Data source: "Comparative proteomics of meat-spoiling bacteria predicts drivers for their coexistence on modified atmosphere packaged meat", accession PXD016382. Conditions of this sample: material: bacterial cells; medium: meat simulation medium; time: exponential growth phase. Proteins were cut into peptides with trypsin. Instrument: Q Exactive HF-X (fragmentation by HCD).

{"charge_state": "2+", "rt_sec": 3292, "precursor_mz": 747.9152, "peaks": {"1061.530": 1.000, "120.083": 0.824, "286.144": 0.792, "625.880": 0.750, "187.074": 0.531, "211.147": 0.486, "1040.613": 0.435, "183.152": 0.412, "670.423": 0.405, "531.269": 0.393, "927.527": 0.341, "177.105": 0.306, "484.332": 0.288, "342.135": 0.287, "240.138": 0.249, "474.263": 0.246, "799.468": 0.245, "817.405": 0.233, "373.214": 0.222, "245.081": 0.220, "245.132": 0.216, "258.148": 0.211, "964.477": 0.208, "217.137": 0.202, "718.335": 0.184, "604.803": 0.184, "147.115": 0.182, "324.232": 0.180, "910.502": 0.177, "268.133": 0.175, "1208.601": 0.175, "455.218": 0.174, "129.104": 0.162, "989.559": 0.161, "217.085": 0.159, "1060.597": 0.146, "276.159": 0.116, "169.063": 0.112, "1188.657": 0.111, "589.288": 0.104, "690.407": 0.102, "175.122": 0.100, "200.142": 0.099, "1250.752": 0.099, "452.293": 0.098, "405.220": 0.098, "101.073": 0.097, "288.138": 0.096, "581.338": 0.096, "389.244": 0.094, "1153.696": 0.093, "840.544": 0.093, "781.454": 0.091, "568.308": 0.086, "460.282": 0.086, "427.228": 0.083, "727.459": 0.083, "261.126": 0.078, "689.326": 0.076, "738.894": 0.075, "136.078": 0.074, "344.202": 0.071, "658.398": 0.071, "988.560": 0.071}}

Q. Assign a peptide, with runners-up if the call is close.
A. DEPLLQEPLALEK
Match confidence: confident, 99%

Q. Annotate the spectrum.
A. 101.073 [imm(Q)] | 129.104 [y(1)-H2O] | 147.115 [y(1)] | 217.085 [a(2)] | 245.081 [b(2)] | 258.148 [y(2)-H2O] | 276.159 [y(2)] | 324.232 [internal PLL] | 342.135 [b(3)] | 389.244 [y(3)] | 427.228 [a(4)] | 452.293 [internal PLLQ] | 455.218 [b(4)] | 460.282 [y(4)] | 568.308 [b(5)] | 581.338 [internal PLLQE] | 625.880 [y(11)++] | 670.423 [y(6)] | 690.407 [y(12)++] | 781.454 [y(7)-H2O] | 799.468 [y(7)] | 910.502 [y(8)-NH3] | 927.527 [y(8)] | 1040.613 [y(9)] | 1153.696 [y(10)] | 1250.752 [y(11)]
Likely co-fragmented peptide: EGVFPFVEDTPEK [z=2] - 187.074 [b(2)] | 286.144 [b(3)] | 373.214 [y(3)] | 474.263 [y(4)] | 589.288 [y(5)] | 718.335 [y(6)] | 817.405 [y(7)] | 964.477 [y(8)] | 1061.530 [y(9)] | 1208.601 [y(10)]